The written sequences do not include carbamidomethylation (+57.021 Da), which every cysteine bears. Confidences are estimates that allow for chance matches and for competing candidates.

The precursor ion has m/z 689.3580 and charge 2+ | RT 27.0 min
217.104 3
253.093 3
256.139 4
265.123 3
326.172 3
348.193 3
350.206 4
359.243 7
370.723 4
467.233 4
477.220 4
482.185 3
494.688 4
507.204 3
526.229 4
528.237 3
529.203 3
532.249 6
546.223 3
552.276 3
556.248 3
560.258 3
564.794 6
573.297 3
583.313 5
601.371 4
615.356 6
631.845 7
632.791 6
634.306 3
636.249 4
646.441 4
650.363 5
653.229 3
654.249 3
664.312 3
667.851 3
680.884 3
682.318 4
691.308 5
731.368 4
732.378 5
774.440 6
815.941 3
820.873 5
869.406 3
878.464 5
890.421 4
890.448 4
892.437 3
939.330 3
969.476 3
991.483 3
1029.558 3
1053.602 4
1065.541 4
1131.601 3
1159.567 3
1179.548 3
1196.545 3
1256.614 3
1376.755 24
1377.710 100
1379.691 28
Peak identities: y3 = 359.24 | y6-NH3^2 = 370.72 | y9-H2O^2 = 573.30 | y5 = 601.37 | y10^2 = 631.85 | b7 = 890.45 | p = 1377.71
Hits:
1. DVNEYRLELAR (prob. 45%)
Neutral mass: 1376.701 Da

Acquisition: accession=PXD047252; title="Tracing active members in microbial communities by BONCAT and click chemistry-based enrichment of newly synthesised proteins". Species in the dataset: Saccharomyces cerevisiae and Escherichia coli str. K-12 substr. W3110. The study develops a workflow to enrich newly synthesised proteins labelled by BONCAT (azidohomoalanine) using click chemistry and streptavidin affinity capture for metaproteomics. It was tested on a mixture of AHA-labelled E. coli shifted from glucose to lactose and unlabelled yeast. It was then applied to a laboratory biogas reactor community shifted from glucose to ethanol. Experimental condition: extract: newly synthesised protein eluate (amino acid-blocked streptavidin beads). Digestion was done with trypsin. Instrument: Bruker Daltonics timsTOF series.